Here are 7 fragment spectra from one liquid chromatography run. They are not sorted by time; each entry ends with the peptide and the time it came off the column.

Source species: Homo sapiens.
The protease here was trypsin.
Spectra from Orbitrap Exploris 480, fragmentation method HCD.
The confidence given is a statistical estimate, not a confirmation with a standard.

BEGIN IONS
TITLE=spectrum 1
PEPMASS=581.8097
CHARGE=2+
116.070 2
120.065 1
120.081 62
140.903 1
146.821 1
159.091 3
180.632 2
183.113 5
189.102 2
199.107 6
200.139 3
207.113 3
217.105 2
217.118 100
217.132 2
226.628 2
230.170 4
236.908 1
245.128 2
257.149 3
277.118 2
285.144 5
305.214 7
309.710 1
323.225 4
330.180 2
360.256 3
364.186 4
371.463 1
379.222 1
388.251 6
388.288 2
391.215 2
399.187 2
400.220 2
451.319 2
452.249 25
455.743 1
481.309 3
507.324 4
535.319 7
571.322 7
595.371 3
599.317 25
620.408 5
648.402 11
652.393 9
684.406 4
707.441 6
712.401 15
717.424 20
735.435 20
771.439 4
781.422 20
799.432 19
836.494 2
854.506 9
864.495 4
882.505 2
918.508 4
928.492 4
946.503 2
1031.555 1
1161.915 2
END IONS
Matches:
1. (tmtpro)-M(ox)FLSFPT	near certain, 99%
Matched peaks: {"120.065": "y1", "217.118": "y2", "364.186": "y3", "452.249": "b1", "599.317": "b2", "712.401": "b3", "799.432": "b4", "946.503": "b5", "199.107": "y2-H2O", "535.319": "b2-CH4SO", "648.402": "b3-CH4SO", "735.435": "b4-CH4SO", "781.422": "b4-H2O", "882.505": "b5-CH4SO", "928.492": "b5-H2O", "571.322": "a2", "684.406": "a3", "771.439": "a4", "918.508": "a5", "217.132": "int FP-CO", "245.128": "int FP", "120.081": "imm. F", "305.214": "intact tag"}
RT: 100.8 min

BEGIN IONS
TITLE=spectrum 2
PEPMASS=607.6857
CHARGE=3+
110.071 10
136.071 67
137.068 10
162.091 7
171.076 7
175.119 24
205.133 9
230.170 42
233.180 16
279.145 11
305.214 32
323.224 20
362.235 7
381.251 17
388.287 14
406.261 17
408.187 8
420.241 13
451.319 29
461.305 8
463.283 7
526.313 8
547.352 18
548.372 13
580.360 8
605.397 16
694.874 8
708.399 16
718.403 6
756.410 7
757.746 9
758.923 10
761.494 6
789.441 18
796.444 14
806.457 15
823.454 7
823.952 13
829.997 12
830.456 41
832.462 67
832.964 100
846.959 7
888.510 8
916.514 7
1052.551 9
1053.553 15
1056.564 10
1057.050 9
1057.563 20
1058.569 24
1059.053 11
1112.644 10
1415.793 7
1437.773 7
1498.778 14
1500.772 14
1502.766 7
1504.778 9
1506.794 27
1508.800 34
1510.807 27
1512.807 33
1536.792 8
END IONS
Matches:
1. (tmtpro)-TGPTGAVGDRGPK(tmtpro)	near certain, 99%
Matched peaks: {"451.319": "y1", "548.372": "y2", "605.397": "y3", "761.494": "y4", "381.251": "y4++", "1415.793": "y12", "708.399": "y12++", "406.261": "b1", "463.283": "b2", "718.403": "b5", "789.441": "b6", "888.510": "b7", "916.514": "y6-NH3", "305.214": "intact tag"}
RT: 37.6 min

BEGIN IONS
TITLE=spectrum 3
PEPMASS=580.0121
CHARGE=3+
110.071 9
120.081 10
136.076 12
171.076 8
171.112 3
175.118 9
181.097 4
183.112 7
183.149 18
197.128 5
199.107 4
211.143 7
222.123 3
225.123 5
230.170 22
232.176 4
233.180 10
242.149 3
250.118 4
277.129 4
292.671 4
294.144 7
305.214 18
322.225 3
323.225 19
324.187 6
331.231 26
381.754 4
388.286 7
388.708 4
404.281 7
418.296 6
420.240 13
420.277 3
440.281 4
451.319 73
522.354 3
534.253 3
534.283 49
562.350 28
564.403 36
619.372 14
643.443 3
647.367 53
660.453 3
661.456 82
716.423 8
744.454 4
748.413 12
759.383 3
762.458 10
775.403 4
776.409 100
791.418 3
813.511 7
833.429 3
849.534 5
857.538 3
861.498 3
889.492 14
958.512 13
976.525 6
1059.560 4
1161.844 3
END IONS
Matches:
1. (tmtpro)-N(deam)NLELSTPLK(tmtpro)	near certain, 98%
Matched peaks: {"451.319": "y1", "564.403": "y2", "661.456": "y3", "331.231": "y3++", "381.754": "y4++", "849.534": "y5", "420.240": "b1", "534.283": "b2", "647.367": "b3", "776.409": "b4", "889.492": "b5", "976.525": "b6", "643.443": "y3-H2O", "759.383": "b4-NH3", "958.512": "b6-H2O", "1059.560": "b7-H2O", "619.372": "a3", "748.413": "a4", "861.498": "a5", "171.112": "int TP-CO", "181.097": "int TP-H2O", "183.149": "int PL-CO", "199.107": "int TP", "211.143": "int PL", "305.214": "intact tag"}
RT: 80.9 min

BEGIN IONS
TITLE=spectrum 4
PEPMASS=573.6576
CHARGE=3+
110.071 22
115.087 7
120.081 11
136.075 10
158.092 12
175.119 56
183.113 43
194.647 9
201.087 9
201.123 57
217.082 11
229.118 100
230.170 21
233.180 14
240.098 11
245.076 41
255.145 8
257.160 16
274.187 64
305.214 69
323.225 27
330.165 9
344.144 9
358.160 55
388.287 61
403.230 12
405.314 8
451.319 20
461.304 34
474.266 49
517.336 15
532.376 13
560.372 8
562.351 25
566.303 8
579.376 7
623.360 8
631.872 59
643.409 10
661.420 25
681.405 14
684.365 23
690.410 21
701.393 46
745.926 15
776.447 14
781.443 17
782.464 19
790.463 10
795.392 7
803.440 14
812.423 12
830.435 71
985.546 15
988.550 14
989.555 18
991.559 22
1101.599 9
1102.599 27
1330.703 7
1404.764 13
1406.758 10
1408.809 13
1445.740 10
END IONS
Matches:
1. LDEVK(tmtpro)EQVAEVR	near certain, 99%
Matched peaks: {"175.119": "y1", "274.187": "y2", "403.230": "y3", "474.266": "y4", "701.393": "y6", "830.435": "y7", "631.872": "y8++", "681.405": "y9++", "745.926": "y10++", "803.440": "y11++", "229.118": "b2", "358.160": "b3", "158.092": "y1-NH3", "257.160": "y2-NH3", "684.365": "y6-NH3", "812.423": "y7-H2O", "201.123": "a2", "330.165": "a3", "201.087": "int AE", "217.082": "int DE-CO", "245.076": "int DE", "344.144": "int DEV", "532.376": "int VK(tmtpro)", "562.351": "int K(tmtpro)E", "643.409": "int EVK(tmtpro)-H2O", "661.420": "int EVK(tmtpro)", "690.410": "int K(tmtpro)EQ", "776.447": "int DEVK(tmtpro)", "790.463": "int EVK(tmtpro)E", "305.214": "intact tag"}
RT: 48.0 min

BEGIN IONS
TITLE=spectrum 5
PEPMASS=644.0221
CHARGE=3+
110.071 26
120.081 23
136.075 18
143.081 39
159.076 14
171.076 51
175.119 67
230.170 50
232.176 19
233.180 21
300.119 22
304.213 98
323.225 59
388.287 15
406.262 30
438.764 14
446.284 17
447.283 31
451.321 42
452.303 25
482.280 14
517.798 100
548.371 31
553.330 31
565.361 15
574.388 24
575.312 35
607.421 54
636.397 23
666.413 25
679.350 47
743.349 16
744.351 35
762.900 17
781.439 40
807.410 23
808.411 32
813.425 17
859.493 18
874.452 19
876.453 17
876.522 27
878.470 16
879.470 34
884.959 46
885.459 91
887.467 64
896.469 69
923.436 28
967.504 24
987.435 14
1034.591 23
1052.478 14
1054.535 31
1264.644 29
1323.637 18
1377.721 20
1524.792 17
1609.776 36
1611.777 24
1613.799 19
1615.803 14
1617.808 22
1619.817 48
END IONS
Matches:
1. (tmtpro)-TFLDDASPGDK(tmtpro)R	near certain, 99%
Matched peaks: {"175.119": "y1", "607.421": "y2", "304.213": "y2++", "876.522": "y5", "438.764": "y5++", "482.280": "y6++", "1034.591": "y7", "517.798": "y7++", "575.312": "y8++", "1264.644": "y9", "1377.721": "y10", "1524.792": "y11", "762.900": "y11++", "406.262": "b1", "553.330": "b2", "666.413": "b3", "781.439": "b4", "896.469": "b5", "967.504": "b6", "1054.535": "b7", "1323.637": "b10", "878.470": "b11++", "859.493": "y5-NH3", "159.076": "int AS", "120.081": "imm. F"}
RT: 59.5 min

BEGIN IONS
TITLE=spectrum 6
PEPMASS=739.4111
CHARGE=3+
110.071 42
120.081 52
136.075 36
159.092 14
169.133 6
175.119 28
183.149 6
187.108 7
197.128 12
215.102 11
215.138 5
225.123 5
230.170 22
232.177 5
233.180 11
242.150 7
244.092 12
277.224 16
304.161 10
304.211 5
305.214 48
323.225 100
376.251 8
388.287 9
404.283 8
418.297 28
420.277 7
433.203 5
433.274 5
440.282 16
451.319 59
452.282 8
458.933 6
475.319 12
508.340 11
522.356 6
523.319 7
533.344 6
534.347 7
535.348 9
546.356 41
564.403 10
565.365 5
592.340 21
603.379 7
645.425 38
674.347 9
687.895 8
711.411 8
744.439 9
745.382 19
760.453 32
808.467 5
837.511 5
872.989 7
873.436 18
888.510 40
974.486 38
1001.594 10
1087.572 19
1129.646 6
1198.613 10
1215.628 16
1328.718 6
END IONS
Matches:
1. (tmtpro)-IGAVDQIQLTQAQLEER	near certain, 99%
Matched peaks: {"175.119": "y1", "304.161": "y2", "433.203": "y3", "674.347": "y5", "745.382": "y6", "873.436": "y7", "974.486": "y8", "1087.572": "y9", "1215.628": "y10", "1328.718": "y11", "418.297": "b1", "475.319": "b2", "546.356": "b3", "645.425": "b4", "760.453": "b5", "888.510": "b6", "1001.594": "b7", "1129.646": "b8", "1198.613": "y10-NH3", "305.214": "intact tag"}
RT: 87.9 min

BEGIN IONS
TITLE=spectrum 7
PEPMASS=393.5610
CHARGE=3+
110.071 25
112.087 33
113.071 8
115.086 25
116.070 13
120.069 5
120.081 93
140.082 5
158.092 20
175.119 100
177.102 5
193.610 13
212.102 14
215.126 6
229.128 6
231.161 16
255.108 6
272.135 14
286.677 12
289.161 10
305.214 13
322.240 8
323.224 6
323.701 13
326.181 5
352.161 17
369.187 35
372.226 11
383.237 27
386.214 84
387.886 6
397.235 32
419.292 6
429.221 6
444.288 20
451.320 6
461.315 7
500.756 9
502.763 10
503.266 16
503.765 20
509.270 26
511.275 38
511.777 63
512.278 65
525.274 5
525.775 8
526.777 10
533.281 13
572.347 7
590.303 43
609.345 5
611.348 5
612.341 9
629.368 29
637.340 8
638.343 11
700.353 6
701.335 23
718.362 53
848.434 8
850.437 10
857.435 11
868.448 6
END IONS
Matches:
1. (tmtpro)-RQGFPNR	near certain, 99%
Matched peaks: {"175.119": "y1", "289.161": "y2", "386.214": "y3", "193.610": "y3++", "533.281": "y4", "590.303": "y5", "718.362": "y6", "461.315": "b1", "231.161": "b1++", "323.701": "b3++", "397.235": "b4++", "158.092": "y1-NH3", "272.135": "y2-NH3", "369.187": "y3-NH3", "701.335": "y6-NH3", "572.347": "b2-NH3", "286.677": "b2-NH3++", "629.368": "b3-NH3", "387.886": "precursor-NH3+++", "212.102": "int PN", "112.087": "imm. R-NH3", "120.081": "imm. F", "305.214": "intact tag"}
RT: 23.6 min